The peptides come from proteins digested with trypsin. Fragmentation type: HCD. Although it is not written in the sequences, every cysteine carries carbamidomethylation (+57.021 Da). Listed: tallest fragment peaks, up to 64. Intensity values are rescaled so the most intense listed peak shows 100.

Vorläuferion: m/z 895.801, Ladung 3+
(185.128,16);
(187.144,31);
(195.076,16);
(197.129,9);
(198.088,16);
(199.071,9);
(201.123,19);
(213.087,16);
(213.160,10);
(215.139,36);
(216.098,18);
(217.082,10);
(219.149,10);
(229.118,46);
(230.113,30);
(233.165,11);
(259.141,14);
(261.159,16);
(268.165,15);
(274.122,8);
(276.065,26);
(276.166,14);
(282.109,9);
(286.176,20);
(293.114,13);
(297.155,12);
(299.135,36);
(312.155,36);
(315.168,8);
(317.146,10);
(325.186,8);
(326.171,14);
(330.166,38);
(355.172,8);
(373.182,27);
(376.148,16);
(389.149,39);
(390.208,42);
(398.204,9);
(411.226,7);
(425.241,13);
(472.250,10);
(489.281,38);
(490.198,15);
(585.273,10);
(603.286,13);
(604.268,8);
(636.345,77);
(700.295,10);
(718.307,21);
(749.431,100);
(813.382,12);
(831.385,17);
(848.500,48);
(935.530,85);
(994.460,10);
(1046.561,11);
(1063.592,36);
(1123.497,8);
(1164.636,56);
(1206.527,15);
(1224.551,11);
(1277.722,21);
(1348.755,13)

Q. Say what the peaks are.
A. 276.166: y2 +TR | 390.208: y3 +N | 489.281: y4 +V | 636.345: y5 +F | 749.431: y6 +I | 848.500: y7 +V | 935.530: y8 +S | 1063.592: y9 +Q | 1164.636: y10 +T | 1277.722: y11 +I | 1348.755: y12 +A | 229.118: b2 +LD | 330.166: b3 +T | 603.286: b5 +LC | 718.307: b6 +D | 831.385: b7 +L | 994.460: b8 +Y | 1123.497: b9 +E | 1224.551: b10 +T | 259.141: y2-NH3 | 373.182: y3-NH3 | 472.250: y4-NH3 | 1046.561: y9-NH3 | 312.155: b3-H2O | 425.241: b4-H2O | 585.273: b5-H2O | 700.295: b6-H2O | 813.382: b7-H2O | 1206.527: b10-H2O | 201.123: a2 | 185.128: int. LA | 187.144: int. TL-CO | 197.129: int. TL-H2O | 198.088: int. QS-H2O | 199.071: int. DT-H2O | 213.160: int. VI | 215.139: int. TL | 216.098: int. QS | 217.082: int. DT | 230.113: int. TQ | 233.165: int. IF-CO | 261.159: int. IF | 268.165: int. TLA-H2O | 274.122: int. LC | 276.065: int. CD | 286.176: int. TLA | 293.114: int. YE | 297.155: int. QSV-H2O | 299.135: int. TQS-H2O | 315.168: int. QSV | 317.146: int. TQS | 389.149: int. LCD | 490.198: int. DTLC

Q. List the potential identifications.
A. LDTLCDLYETLAITQSVIFVNTR
ID confidence: 0.99
Next best: none found

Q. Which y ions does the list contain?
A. y2, y3, y4, y5, y6, y7, y8, y9, y10, y11 and y12.

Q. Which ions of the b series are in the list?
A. b2, b3, b5, b6, b7, b8, b9 and b10.

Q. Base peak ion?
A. That peak, m/z 749.431, is y6: the last 6 residues (IFVNTR), charge 1+.